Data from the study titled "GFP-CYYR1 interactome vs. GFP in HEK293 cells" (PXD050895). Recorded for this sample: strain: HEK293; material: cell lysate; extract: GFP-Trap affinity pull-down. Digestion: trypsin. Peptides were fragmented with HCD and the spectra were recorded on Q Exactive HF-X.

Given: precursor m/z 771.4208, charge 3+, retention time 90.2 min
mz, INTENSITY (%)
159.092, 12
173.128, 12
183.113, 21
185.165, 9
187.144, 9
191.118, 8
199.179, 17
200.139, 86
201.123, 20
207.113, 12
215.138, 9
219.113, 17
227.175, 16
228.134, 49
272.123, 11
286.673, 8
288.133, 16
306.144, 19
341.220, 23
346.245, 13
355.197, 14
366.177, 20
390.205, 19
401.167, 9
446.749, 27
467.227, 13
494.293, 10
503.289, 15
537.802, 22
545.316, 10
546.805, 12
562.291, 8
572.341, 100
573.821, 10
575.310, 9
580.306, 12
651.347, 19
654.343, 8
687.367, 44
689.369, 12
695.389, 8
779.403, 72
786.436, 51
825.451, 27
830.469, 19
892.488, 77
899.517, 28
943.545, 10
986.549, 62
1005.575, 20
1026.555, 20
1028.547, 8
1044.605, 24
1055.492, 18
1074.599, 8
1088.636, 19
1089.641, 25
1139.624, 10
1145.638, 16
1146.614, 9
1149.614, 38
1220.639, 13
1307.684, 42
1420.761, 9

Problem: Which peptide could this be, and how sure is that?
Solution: {"DIHTLAQLISAYSLVDPEKAK": "99%"}

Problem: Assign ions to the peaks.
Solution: 187.144 = internal TL-CO, 199.179 = internal LI-CO, 200.139 = y2-H2O, 201.123 = a2, 215.138 = internal TL, 227.175 = internal LI, 286.673 = y5(2+), 346.245 = y3, 355.197 = internal PEK, 366.177 = b3, 390.205 = b7(2+), 446.749 = b8(2+), 467.227 = b4, 503.289 = b9(2+), 537.802 = b10-H2O(2+), 546.805 = b10(2+), 572.341 = y5, 575.310 = y10(2+), 580.306 = b5, 651.347 = b6, 654.343 = y12(2+), 687.367 = y6, 695.389 = y19(3+), 779.403 = b7, 786.436 = y7, 892.488 = b8, 899.517 = y8, 986.549 = y9, 1005.575 = b9, 1074.599 = b10-H2O, 1145.638 = b11-H2O, 1146.614 = b11-NH3, 1149.614 = y10, 1220.639 = y11, 1307.684 = y12, 1420.761 = y13